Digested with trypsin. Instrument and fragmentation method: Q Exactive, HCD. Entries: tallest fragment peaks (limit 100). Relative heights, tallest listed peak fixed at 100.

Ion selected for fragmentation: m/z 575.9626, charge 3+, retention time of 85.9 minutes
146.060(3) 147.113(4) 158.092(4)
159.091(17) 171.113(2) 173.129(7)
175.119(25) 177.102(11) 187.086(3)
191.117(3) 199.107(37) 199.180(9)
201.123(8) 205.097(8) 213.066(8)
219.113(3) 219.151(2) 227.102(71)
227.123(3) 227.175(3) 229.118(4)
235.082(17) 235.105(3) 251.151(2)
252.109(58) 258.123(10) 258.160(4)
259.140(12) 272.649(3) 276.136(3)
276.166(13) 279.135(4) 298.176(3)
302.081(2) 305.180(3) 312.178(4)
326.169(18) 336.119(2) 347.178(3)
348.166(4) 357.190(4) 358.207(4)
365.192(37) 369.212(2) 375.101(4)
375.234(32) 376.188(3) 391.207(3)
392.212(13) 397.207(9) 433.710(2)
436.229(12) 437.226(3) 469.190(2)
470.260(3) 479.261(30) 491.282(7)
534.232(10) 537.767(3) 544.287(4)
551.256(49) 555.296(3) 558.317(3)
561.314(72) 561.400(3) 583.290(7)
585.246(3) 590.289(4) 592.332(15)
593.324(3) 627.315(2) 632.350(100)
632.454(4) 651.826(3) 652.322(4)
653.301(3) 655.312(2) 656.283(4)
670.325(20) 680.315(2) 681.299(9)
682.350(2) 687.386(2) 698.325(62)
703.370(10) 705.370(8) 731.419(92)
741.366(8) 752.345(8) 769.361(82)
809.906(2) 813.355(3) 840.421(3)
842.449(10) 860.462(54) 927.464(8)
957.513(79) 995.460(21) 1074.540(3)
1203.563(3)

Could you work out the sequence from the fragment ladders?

Precursor m/z = 575.9626, charge = 3+, neutral mass = 1724.866 Da.

Start at 19.018 (water plus a proton) and follow the y series from the C-terminus:
y1 175.119: +156.101 = R
y2 276.166: +101.047 = T
y3 375.234: +99.068 = V
y4 561.314: +186.080 = W
y5 632.350: +71.036 = A
y6 731.419: +99.069 = V
y7 860.462: +129.043 = E
y8 957.513: +97.051 = P
Subtracting the last y ion from MH+: 768.36 = a gap, not read here

b series, reading in from the N-terminus, initial value a proton (1.007):
b2 252.109: +251.102 = a gap that fits H + N (order open)
b3 365.192: +113.083 = L/I
b4 436.229: +71.037 = A
b5 551.256: +115.027 = D
b6 698.325: +147.069 = F
b7 769.361: +71.036 = A
b9 995.460: +226.099 = a gap that fits E + P (order open)

These steps get as far as {251.102}LADFAPEVAWVTR, leaving the gaps open. L is written for L/I.

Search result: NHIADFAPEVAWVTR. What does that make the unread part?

251.102 Da is NH, whose residues add up to 251.102.
Peptide mass: 1724.863 Da (calculated).

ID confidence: 0.99
Assigned peaks: 632.350 -> y5, 731.419 -> y6, 769.361 -> b7, 957.513 -> y8, 561.314 -> y4, 227.102 -> int(PE), 698.325 -> b6, 252.109 -> b2, 860.462 -> y7, 551.256 -> b5, 365.192 -> b3, 199.107 -> int(PE-CO), 375.234 -> y3, 479.261 -> y8++, 175.119 -> y1, 995.460 -> b9, 670.325 -> a6, 326.169 -> int(PEV), 159.091 -> imm. W, 235.082 -> b2-NH3, 276.166 -> y2, 259.140 -> y2-NH3, 436.229 -> b4, 842.449 -> y7-H2O, 258.123 -> int(AW), 534.232 -> b5-NH3, 397.207 -> int(APEV), 681.299 -> b6-NH3, 201.123 -> int(VT), 741.366 -> a7, 173.129 -> int(VT-CO), 583.290 -> b11++, 348.166 -> b3-NH3, 229.118 -> int(EV), 158.092 -> y1-NH3, 357.190 -> int(VAW), 544.287 -> y4-NH3, 358.207 -> y3-NH3, 470.260 -> y8-H2O++, 272.649 -> y4-NH3++, 219.113 -> int(FA), 191.117 -> int(FA-CO), 347.178 -> b3-H2O, 171.113 -> int(VA), 251.151 -> int(HI), 433.710 -> b8++, 680.315 -> b6-H2O, 682.350 -> int(PEVAWV)
Probable second peptide in the scan: GFAFVEFSHLQDATR, 3+, precursor 575.62. Ions: 205.097 -> b2, 276.136 -> b3, 590.289 -> y5, 703.370 -> y6, 927.464 -> y8